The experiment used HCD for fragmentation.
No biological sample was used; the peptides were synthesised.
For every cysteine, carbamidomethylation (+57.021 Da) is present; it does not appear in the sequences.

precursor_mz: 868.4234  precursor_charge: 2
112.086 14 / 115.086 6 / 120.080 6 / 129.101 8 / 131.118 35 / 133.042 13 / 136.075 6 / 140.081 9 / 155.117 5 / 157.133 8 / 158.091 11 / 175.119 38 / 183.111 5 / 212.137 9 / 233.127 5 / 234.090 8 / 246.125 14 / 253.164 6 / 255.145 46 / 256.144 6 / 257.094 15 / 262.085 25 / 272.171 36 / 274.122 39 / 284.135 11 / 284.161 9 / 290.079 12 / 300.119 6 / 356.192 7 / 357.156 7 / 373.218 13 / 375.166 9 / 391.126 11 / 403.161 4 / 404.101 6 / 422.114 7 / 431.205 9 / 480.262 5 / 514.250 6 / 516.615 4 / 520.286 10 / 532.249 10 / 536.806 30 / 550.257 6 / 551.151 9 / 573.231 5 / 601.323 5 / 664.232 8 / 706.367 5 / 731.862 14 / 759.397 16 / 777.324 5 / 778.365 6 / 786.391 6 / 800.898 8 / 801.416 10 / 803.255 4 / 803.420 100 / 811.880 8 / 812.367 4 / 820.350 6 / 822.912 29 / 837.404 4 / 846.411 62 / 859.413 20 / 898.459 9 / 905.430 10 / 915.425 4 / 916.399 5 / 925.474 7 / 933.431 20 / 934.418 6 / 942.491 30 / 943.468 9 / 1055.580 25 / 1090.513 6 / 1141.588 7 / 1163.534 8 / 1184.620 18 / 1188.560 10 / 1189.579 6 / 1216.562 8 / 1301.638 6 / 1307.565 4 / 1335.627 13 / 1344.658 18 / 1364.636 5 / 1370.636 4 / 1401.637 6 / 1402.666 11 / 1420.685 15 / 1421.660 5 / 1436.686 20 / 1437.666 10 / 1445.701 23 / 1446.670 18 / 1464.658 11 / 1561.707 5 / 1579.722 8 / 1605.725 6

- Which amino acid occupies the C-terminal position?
  Arginine (R).

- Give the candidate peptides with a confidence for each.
  LCTCEIRPWFTPR [almost certain]

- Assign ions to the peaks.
  175.12 y1, 272.17 y2, 373.22 y3, 520.29 y4, 706.37 y5, 803.42 y6, 480.26 y7++, 536.81 y8++, 601.32 y9++, 731.86 y11++, 811.88 y12++, 274.12 b2, 375.17 b3, 664.23 b5, 777.32 b6, 933.43 b7, 1216.56 b9, 1464.66 b11, 1561.71 b12, 158.09 y1-NH3, 255.15 y2-NH3, 356.19 y3-NH3, 786.39 y6-NH3, 942.49 y7-NH3, 1055.58 y8-NH3, 1184.62 y9-NH3, 1344.66 y10-NH3, 1445.70 y11-NH3, 1605.73 y12-NH3, 357.16 b3-H2O, 915.43 b7-H2O, 916.40 b7-NH3, 1446.67 b11-H2O, 246.13 a2, 905.43 a7, 1188.56 a9, 859.41 precursor-H2O++, 234.09 internal-CT-CO, 262.09 internal-CT, 290.08 internal-CE, 391.13 internal-TCE, 403.16 internal-CEI, 404.10 internal-CTC-H2O, 422.11 internal-CTC, 431.21 internal-PWF, 112.09 R-NH3 immonium, 120.08 F immonium, 133.04 C(cam) immonium

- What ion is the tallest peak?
  The ion at m/z 803.420 is y6, corresponding to the last 6 residues (PWFTPR), charge 1+.

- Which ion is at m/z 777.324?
  m/z 777.324 = b6; the first 6 residues (LCTCEI), charge 1+.

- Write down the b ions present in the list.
  b2, b3, b5, b6, b7, b9, b11 and b12.